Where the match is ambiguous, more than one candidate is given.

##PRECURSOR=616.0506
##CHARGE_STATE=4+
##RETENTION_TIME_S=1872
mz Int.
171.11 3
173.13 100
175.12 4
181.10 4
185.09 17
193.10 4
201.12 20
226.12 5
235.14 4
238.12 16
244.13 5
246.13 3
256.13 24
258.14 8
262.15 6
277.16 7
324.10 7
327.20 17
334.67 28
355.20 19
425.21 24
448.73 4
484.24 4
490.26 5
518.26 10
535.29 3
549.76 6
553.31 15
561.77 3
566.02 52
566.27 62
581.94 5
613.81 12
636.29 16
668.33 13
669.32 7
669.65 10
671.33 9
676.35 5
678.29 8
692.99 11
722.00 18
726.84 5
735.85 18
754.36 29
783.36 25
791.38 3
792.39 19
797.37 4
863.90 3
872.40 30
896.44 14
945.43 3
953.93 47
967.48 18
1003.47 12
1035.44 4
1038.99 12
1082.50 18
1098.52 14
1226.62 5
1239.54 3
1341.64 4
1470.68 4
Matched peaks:
175.12,y1 +R
262.15,y2 +S
425.21,y3 +Y
553.31,y4 +K
277.16,y4^2
668.33,y5 +D
334.67,y5^2
783.36,y6 +D
896.44,y7 +I
448.73,y7^2
967.48,y8 +A
484.24,y8^2
1098.52,y9 +M
549.76,y9^2
1226.62,y10 +K
613.81,y10^2
1341.64,y11 +D
671.33,y11^2
1470.68,y12 +E
735.85,y12^2
792.39,y13^2 +I
872.40,y14^2 +C[+57.0215]
581.94,y14^3
953.93,y15^2 +Y
636.29,y15^3
1003.47,y16^2 +V
1038.99,y17^2 +A
692.99,y17^3
1082.50,y18^2 +S
722.00,y18^3
754.36,y19^3 +P
566.02,y19^4
201.12,b2 +SL
726.84,y12-18^2
863.90,y14-17^2
173.13,a2
171.11,internal AV
185.09,internal PS
238.12,internal PSA-18
244.13,internal DK
256.13,internal PSA
258.14,internal SAV
324.10,internal YC[+57.0215]
355.20,internal PSAV
518.26,internal PSAVY
678.29,internal PSAVYC[+57.0215]
566.27,y19^4 iso1
Peptide: SLPSAVYC[+57.0215]IEDKMAIDDKYSR (confidence 0.99)
Cleavages seen: 19 of 20 | Species: Homo sapiens | Measured neutral mass: 2460.173 Da | Order taken from the database: S1-L2

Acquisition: Sample species: Homo sapiens. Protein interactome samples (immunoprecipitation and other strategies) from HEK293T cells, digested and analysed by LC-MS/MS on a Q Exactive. Recorded for this sample: strain: HEK293T; material: cells. The sample was digested using trypsin. These are HCD spectra.